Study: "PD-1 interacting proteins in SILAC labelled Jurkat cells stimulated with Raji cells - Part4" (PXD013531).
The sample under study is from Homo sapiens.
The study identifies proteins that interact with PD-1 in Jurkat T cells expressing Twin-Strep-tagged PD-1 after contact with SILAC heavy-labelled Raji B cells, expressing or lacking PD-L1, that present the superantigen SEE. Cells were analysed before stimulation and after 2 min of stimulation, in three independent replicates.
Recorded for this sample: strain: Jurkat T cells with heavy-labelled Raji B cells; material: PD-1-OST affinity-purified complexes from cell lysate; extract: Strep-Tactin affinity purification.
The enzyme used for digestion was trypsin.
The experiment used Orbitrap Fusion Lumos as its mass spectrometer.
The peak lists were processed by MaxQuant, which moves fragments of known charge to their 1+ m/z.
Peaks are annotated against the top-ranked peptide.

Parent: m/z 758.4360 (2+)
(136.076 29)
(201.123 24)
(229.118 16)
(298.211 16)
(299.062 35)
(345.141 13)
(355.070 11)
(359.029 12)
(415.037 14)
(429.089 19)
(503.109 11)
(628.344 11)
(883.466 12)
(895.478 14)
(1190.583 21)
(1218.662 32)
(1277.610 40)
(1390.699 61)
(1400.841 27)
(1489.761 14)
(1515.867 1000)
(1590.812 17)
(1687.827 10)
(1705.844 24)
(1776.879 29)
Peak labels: 201.123 a2; 229.118 b2; 298.211 y2; 895.478 y7; 1218.662 b10; 1400.841 y11; 1515.867 precursor
Proposed peptides:
  DILLR(+10.01)PELEELR(+10.01), 0.90
Modifications: a heavy SILAC label on R5 and a heavy SILAC label on R12
Chemical formula: C54[13C]12H114N10[15N]8O21
Precursor error: +0.2 ppm
Matched intensity: 75%
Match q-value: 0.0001
Organism: Homo sapiens
Residues whose order the peaks leave open: L3-R5, P6-E10, L11-R12